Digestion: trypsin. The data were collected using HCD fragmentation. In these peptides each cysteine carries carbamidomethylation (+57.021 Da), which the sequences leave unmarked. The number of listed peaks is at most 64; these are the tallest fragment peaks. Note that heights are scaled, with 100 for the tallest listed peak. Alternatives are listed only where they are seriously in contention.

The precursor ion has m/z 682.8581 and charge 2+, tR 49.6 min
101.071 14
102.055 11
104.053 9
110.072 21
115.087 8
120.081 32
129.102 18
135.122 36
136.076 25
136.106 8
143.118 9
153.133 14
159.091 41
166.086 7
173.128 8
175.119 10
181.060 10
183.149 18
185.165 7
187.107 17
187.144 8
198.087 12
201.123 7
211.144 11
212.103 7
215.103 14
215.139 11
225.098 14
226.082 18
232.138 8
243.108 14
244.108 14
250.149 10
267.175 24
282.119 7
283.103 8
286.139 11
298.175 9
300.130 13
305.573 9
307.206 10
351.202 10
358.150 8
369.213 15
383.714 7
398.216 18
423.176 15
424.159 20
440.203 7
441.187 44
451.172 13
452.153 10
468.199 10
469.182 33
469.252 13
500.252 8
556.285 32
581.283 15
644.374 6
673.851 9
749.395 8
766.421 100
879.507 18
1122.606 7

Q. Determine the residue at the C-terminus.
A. Lysine, i.e. K.

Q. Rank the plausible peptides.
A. QNGWLPISAMNK[Label:13C(6)] - very strong, 99%

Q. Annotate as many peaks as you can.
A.
153.133 y1
267.175 y2
398.216 y3
469.252 y4
556.285 y5
766.421 y7
383.714 y7²⁺
879.507 y8
1122.606 y10
243.108 b2
300.130 b3
135.122 y1-H2O
136.106 y1-NH3
250.149 y2-NH3
749.395 y7-NH3
225.098 b2-H2O
226.082 b2-NH3
282.119 b3-H2O
283.103 b3-NH3
468.199 b4-H2O
469.182 b4-NH3
581.283 b5-H2O
101.071 a1
673.851 precursor-H2O²⁺
173.128 internal IS-CO
183.149 internal LP-CO
201.123 internal IS
211.144 internal LP
244.108 internal GW
298.175 internal PIS
358.150 internal NGW
369.213 internal PISA
500.252 internal PISAM
104.053 immonium M
159.091 immonium W